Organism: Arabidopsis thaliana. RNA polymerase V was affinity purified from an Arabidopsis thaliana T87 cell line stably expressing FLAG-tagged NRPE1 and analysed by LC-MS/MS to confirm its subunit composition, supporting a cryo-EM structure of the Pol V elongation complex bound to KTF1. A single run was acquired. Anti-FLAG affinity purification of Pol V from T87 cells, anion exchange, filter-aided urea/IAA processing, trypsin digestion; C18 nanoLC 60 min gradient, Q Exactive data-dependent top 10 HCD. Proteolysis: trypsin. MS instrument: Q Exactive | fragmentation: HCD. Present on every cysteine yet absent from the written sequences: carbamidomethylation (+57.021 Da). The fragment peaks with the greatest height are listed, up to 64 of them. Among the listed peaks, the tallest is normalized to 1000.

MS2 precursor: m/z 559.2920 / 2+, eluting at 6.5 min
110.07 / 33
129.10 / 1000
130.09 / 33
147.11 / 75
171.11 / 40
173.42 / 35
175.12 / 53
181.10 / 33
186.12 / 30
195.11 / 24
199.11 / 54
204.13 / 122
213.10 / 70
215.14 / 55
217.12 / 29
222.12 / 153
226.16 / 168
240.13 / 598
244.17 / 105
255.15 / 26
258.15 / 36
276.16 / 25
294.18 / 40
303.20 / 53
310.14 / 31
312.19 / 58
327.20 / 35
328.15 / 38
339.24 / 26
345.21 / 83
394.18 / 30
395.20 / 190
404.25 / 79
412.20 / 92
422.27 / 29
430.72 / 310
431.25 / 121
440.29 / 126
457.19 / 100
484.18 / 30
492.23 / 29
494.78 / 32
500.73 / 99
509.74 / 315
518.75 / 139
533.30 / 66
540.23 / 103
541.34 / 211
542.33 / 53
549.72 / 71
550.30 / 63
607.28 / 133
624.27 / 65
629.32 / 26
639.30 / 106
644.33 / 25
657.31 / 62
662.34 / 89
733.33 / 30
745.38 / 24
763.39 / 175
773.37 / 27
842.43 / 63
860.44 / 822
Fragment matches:
147.11,y1
204.13,y2
303.20,y3
404.25,y4
533.30,y5
662.34,y6
763.39,y7
860.44,y8
430.72,y8^2
258.15,b2
129.10,y1-18
130.09,y1-17
186.12,y2-18
644.33,y6-18
745.38,y7-18
842.43,y8-18
240.13,b2-18
327.20,a3
310.14,internal-PTE-18
328.15,internal-PTE
457.19,internal-PTEE
657.31,internal-PTEETV
Top candidate: EKPTEETVGK
Conf.: very high
Mods: none
Elemental formula: C47H80N12O19
Precursor error: +2.8 ppm
Explained intensity: 54%
Bonds covered: 8 of 9
Measured neutral mass: 1116.569 Da
Residues whose order the peaks leave open: E1-K2